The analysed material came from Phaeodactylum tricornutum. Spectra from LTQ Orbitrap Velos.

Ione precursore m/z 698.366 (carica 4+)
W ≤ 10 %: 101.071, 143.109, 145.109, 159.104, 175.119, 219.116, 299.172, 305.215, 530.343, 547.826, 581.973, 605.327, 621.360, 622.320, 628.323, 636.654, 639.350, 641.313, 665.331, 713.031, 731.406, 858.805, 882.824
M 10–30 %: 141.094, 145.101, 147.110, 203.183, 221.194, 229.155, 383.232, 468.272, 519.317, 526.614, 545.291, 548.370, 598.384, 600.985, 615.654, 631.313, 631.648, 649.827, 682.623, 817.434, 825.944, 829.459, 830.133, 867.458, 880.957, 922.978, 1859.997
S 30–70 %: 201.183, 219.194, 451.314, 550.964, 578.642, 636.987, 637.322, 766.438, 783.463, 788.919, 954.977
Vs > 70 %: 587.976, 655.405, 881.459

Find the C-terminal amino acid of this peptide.
It is lysine (K).

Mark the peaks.
451.31 y1 | 598.38 y2 | 655.41 y3 | 783.46 y4 | 665.33 y9²⁺ | 468.27 b1 | 605.33 b2 | 519.32 b3²⁺ | 547.83 b4²⁺ | 621.36 b5²⁺ | 731.41 b7²⁺ | 788.92 b8²⁺ | 817.43 b9²⁺ | 545.29 b9³⁺ | 881.46 b10²⁺ | 587.98 b10³⁺ | 954.98 b11²⁺ | 636.99 b11³⁺ | 766.44 y4-NH3 | 101.07 imm(Q) | 305.22 tag ion | 637.32 b11³⁺ iso1

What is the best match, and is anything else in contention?
[+304.2054]-YHK[+304.2054]GFGYDGQM[+15.9949]VQGFK[+304.2054]
Assignment confidence: 0.99

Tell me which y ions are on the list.
y1, y2, y3, y4 and y9.

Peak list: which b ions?
b1, b2, b3, b4, b5, b7, b8, b9, b10 and b11.